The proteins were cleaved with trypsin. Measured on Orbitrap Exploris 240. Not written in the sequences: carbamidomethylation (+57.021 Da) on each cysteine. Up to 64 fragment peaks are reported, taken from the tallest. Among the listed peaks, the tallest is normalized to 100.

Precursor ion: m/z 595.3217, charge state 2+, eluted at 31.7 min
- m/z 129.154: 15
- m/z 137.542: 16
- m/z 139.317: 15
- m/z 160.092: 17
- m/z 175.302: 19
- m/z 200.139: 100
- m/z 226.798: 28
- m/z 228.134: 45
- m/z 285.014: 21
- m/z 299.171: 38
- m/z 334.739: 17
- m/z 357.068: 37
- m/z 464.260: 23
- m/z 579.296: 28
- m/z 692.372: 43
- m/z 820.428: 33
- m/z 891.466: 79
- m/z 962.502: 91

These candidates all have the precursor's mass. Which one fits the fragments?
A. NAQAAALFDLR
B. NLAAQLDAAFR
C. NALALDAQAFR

The answer is B. b and y ions matched: 0 for A, 7 for B and 3 for C.

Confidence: 0.99
Interpreted peaks: a2 at 200.139 | b2 at 228.134 | b3 at 299.171 | y4 at 464.260 | y6 at 692.372 | y7 at 820.428 | y8 at 891.466 | y9 at 962.502